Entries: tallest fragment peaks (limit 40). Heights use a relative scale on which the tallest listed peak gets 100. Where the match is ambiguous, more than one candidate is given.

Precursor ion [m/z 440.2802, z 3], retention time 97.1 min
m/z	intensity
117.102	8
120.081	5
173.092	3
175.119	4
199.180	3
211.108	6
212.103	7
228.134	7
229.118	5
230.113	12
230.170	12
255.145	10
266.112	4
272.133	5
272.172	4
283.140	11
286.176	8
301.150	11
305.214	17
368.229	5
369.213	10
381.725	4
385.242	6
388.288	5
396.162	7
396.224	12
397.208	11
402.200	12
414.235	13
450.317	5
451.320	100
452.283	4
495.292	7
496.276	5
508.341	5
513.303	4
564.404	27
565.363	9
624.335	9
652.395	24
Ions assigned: int(TA) = 173.092, int(VE-H2O) = 211.108, b_2-H2O = 212.103, int(VE) = 229.118, b_2 = 230.113, b_3-H2O = 283.140, int(TAL) = 286.176, b_3 = 301.150, cleaved tag = 305.214, int(TALV) = 385.242, b_4-H2O = 396.224, b_4-NH3 = 397.208, b_4 = 414.235, y_1 = 451.320, b_5-H2O = 495.292, b_5-NH3 = 496.276, b_5 = 513.303, y_2 = 564.404, b_6-H2O = 624.335
Peptide candidates: {"QTALVELLK[TMTpro]": "high, 99%"}
Modified residues: a TMTpro tag on K9
Chemical formula: C54[13C]7H108N12[15N]2O17
Calculated mass: 1317.8192 Da
Mass error: -0.4 ppm
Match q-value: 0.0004
Stretches of unproven order: Q1-T2, E6-L7

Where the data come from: The origin of the sample is Mus musculus. Conditions of this sample: material: chondrocytes; extract: total protein (unenriched); fraction: 05. Digestion of the proteins employed trypsin. Source instrument: Orbitrap Fusion Lumos.